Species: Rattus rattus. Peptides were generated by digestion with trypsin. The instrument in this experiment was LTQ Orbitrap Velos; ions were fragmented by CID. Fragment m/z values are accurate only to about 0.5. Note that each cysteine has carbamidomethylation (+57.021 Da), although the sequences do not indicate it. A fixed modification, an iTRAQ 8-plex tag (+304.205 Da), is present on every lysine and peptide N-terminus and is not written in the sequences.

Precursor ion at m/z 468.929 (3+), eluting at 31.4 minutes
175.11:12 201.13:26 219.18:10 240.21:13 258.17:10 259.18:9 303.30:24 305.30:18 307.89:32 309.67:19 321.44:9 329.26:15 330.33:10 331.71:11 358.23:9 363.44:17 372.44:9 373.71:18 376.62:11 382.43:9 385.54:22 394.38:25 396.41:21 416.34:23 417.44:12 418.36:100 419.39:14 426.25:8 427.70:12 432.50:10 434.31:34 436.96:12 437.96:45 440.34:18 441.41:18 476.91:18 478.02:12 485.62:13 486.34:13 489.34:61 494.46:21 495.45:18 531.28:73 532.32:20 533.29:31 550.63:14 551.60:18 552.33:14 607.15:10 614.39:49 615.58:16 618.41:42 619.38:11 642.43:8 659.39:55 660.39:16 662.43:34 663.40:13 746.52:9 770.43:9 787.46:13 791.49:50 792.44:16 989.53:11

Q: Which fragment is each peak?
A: y1 +R (175.11) | y2 +Q (303.30) | y3 +L (416.34) | y4 +D (531.28) | y5 +Q (659.39) | y6 +Q (787.46) | y6 2+ (394.38) | y8 2+ +AE (494.46) | b1 +L (418.36) | b2 +A (489.34) | b3 +E (618.41) | b4 +Q (746.52) | b4 2+ (373.71) | b5 2+ +Q (437.96) | b6 +D (989.53) | y6-NH3 (770.43) | b1 13C (419.39) | y4 13C (532.32) | b3 13C (619.38) | y5 13C (660.39)

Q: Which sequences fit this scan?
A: LAEQQDLQR, confident, 99%

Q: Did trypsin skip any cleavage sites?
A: Count: 0.

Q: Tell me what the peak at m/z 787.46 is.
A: It is y6 at m/z 787.46: the last 6 residues (QQDLQR), charge 1+.

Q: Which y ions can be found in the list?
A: y1, y2, y3, y4, y5, y6 and y8.